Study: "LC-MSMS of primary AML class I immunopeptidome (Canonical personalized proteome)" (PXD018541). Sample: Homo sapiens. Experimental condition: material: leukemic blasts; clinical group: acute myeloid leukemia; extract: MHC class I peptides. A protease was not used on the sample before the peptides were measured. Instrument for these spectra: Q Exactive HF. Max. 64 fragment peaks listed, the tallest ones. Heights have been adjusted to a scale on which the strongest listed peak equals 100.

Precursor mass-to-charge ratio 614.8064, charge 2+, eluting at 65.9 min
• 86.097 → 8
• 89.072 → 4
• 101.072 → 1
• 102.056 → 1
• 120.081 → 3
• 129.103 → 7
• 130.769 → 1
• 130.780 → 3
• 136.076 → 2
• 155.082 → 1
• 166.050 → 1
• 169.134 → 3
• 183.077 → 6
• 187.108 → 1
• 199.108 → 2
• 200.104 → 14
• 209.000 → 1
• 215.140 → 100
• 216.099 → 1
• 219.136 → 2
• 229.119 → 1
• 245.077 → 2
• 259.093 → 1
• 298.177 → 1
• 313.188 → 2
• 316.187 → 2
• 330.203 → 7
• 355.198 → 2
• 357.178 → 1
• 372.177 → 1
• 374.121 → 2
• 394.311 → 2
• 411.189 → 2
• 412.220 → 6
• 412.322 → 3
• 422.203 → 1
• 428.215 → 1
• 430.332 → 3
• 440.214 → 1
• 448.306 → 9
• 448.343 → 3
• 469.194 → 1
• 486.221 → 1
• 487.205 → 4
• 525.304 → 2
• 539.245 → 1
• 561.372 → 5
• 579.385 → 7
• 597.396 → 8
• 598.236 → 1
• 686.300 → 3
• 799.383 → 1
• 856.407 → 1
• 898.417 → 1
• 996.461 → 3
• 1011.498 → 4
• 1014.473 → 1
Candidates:
#1 AQLDEELGGTPV, probability 99%
Modified residues: none
Molecular formula: C52H85N13O21
Theoretical neutral mass: 1227.5983 Da
Error: -0.0 ppm
Share of listed intensity explained: 69%
Measured neutral mass: 1227.598 Da
Stretches of unproven order: A1-Q2, P11-V12
What each peak is:
86.10	L/I immonium
101.07	Q immonium
102.06	E immonium
183.08	b2-NH3+
199.11	int(TP)
200.10	b2+
215.14	y2+
216.10	int(GGT)
229.12	int(LD)
245.08	int(DE)
259.09	int(EE)
298.18	y3-H2O+
313.19	b3+
316.19	y3+
355.20	y4-H2O+
357.18	int(QLD)
372.18	int(EEL)
374.12	int(DEE)
411.19	b4-NH3+
412.22	y5-H2O+
428.22	b4+
486.22	int(QLDE)
487.21	int(LDEE)
525.30	y6-H2O+
539.25	b5-H2O+
686.30	b6+
799.38	b7+
856.41	b8+
898.42	y9-H2O+
996.46	b10-H2O+
1011.50	y10-H2O+
1014.47	b10+